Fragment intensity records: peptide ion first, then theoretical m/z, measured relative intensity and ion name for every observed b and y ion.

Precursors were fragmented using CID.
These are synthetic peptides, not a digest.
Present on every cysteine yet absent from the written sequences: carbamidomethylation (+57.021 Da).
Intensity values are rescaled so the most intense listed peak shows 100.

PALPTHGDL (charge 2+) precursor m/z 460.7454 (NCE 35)
169.097 / 46 <b2>
247.129 / 2 <y2>
282.181 / 35 <b3>
304.150 / 2 <y3>
309.174 / 8 <b6++>
320.158 / 1 <y6++>
337.685 / 8 <b7++>
376.701 / 5 <y7++>
379.234 / 3 <b4>
395.198 / 43 <b8++>
412.219 / 2 <y8++>
441.209 / 9 <y4>
480.282 / 6 <b5>
542.257 / 4 <y5>
617.341 / 11 <b6>
639.310 / 100 <y6>
674.362 / 3 <b7>
752.394 / 50 <y7>
789.389 / 4 <b8>
823.431 / 13 <y8>

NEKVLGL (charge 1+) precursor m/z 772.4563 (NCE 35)
244.093 / 4 <b2>
372.188 / 14 <b3>
471.256 / 73 <b4>
529.371 / 16 <y5>
584.340 / 100 <b5>
641.362 / 44 <b6>
658.413 / 4 <y6>

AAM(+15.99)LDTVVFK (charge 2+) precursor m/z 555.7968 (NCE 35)
290.117 / 12 <b3>
294.181 / 15 <y2>
393.250 / 11 <y3>
403.201 / 6 <b4>
484.760 / 100 <y8++>
492.318 / 4 <y4>
518.228 / 6 <b5>
520.278 / 13 <y9++>
593.366 / 10 <y5>
619.276 / 3 <b6>
708.393 / 32 <y6>
718.344 / 5 <b7>
817.412 / 9 <b8>
821.477 / 36 <y7>
964.481 / 5 <b9>
968.512 / 10 <y8>

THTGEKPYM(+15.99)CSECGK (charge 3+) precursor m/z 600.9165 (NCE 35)
239.114 / 25 <b2>
340.162 / 4 <b3>
364.165 / 4 <y3>
526.226 / 1 <b5>
574.214 / 41 <y9++>
580.240 / 23 <y5>
638.262 / 4 <y10++>
702.783 / 1 <y11++>
719.292 / 2 <b12++>
731.294 / 50 <y12++>
740.270 / 4 <y6>
781.818 / 100 <y13++>
827.818 / 4 <b14++>
1147.422 / 3 <y9>

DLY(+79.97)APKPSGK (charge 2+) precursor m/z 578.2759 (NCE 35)
204.134 / 1 <y2>
229.118 / 10 <b2>
291.166 / 2 <y3>
388.219 / 52 <y4>
464.220 / 100 <y8++>
472.148 / 39 <b3>
505.223 / 2 <b9++>
516.314 / 6 <y5>
520.762 / 27 <y9++>
543.185 / 36 <b4>
613.367 / 52 <y6>
640.238 / 3 <b5>
684.404 / 46 <y7>
768.333 / 8 <b6>
927.434 / 50 <y8>
1009.439 / 1 <b9>

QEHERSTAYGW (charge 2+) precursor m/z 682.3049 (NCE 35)
205.097 / 12 <y1>
258.108 / 4 <b2>
262.119 / 24 <y2>
340.659 / 2 <b5++>
384.175 / 12 <b6++>
395.167 / 6 <b3>
420.704 / 4 <y7++>
425.182 / 38 <y3>
470.218 / 18 <b8++>
485.225 / 2 <y8++>
496.219 / 16 <y4>
524.210 / 6 <b4>
551.749 / 94 <b9++>
553.754 / 76 <y9++>
580.260 / 100 <b10++>
597.267 / 8 <y5>
618.276 / 32 <y10++>
767.343 / 6 <b6>
840.400 / 24 <y7>
868.391 / 8 <b7>
939.428 / 44 <b8>
969.442 / 18 <y8>
1102.491 / 10 <b9>
1106.501 / 18 <y9>
1159.513 / 10 <b10>

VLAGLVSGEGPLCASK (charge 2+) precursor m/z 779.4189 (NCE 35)
234.145 / 3 <y2>
284.197 / 2 <b3>
305.182 / 7 <y3>
341.218 / 9 <b4>
431.210 / 1 <y8++>
454.302 / 18 <b5>
459.721 / 3 <y9++>
465.213 / 12 <y4>
503.237 / 2 <y10++>
552.771 / 4 <y11++>
553.371 / 28 <b6>
609.313 / 3 <y12++>
637.824 / 6 <y13++>
640.403 / 16 <b7>
673.343 / 28 <y14++>
675.349 / 22 <y6>
697.424 / 9 <b8>
729.885 / 5 <y15++>
732.371 / 47 <y7>
826.467 / 22 <b9>
861.413 / 15 <y8>
883.488 / 13 <b10>
918.435 / 71 <y9>
980.541 / 5 <b11>
1005.467 / 100 <y10>
1093.625 / 10 <b12>
1104.535 / 45 <y11>
1217.620 / 3 <y12>
1253.656 / 11 <b13>
1274.641 / 8 <y13>
1324.693 / 9 <b14>
1345.678 / 5 <y14>
1411.725 / 8 <b15>

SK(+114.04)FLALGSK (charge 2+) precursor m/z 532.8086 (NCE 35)
234.145 / 3 <y2>
238.147 / 1 <y5++>
291.166 / 12 <y3>
294.689 / 12 <y6++>
330.177 / 16 <b2>
404.250 / 13 <y4>
459.756 / 2 <b8++>
475.287 / 38 <y5>
477.246 / 15 <b3>
489.293 / 10 <y8++>
588.372 / 22 <y6>
590.330 / 8 <b4>
661.367 / 8 <b5>
735.440 / 100 <y7>
774.451 / 12 <b6>
831.472 / 2 <b7>
918.504 / 8 <b8>

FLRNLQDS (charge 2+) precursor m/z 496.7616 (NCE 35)
221.077 / 19 <y2>
261.160 / 6 <b2>
322.698 / 1 <b5++>
349.135 / 6 <y3>
366.685 / 3 <y6++>
386.727 / 10 <b6++>
417.261 / 7 <b3>
423.227 / 1 <y7++>
444.240 / 100 <b7++>
462.219 / 1 <y4>
531.304 / 3 <b4>
576.262 / 3 <y5>
644.388 / 19 <b5>
732.363 / 15 <y6>
772.446 / 49 <b6>
845.448 / 1 <y7>
887.473 / 2 <b7>

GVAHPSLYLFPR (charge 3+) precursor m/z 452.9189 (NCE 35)
136.589 / 2 <y2++>
157.097 / 3 <b2>
175.119 / 2 <y1>
210.124 / 7 <y3++>
266.666 / 19 <y4++>
272.172 / 32 <y2>
331.685 / 9 <b7++>
348.197 / 33 <y5++>
365.193 / 2 <b4>
404.739 / 2 <y6++>
413.216 / 53 <b8++>
419.240 / 100 <y3>
469.758 / 99 <b9++>
496.782 / 2 <y8++>
532.324 / 59 <y4>
543.293 / 30 <b10++>
565.311 / 1 <y9++>
600.830 / 57 <y10++>
662.362 / 24 <b7>
695.388 / 9 <y5>
825.425 / 32 <b8>
938.509 / 7 <b9>

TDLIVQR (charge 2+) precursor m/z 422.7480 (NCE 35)
175.119 / 15 <y1>
217.082 / 33 <b2>
303.178 / 18 <y2>
314.711 / 8 <y5++>
330.166 / 53 <b3>
372.224 / 2 <y6++>
402.246 / 100 <y3>
443.250 / 32 <b4>
515.330 / 54 <y4>
542.318 / 10 <b5>
628.414 / 62 <y5>
670.377 / 8 <b6>
743.441 / 3 <y6>

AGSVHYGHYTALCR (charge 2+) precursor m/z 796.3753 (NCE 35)
335.150 / 5 <y2>
448.234 / 4 <y3>
452.225 / 15 <b5>
460.724 / 2 <y7++>
519.271 / 7 <y4>
570.766 / 8 <y9++>
572.762 / 2 <b11++>
615.289 / 26 <b6>
620.318 / 17 <y5>
629.304 / 1 <b12++>
639.296 / 70 <y10++>
672.310 / 9 <b7>
688.830 / 12 <y11++>
709.320 / 3 <b13++>
732.346 / 13 <y12++>
760.857 / 6 <y13++>
783.382 / 22 <y6>
809.369 / 9 <b8>
920.441 / 26 <y7>
972.432 / 11 <b9>
977.462 / 100 <y8>
1073.480 / 3 <b10>
1140.526 / 73 <y9>
1144.517 / 5 <b11>
1257.601 / 7 <b12>
1277.584 / 18 <y10>
1417.632 / 3 <b13>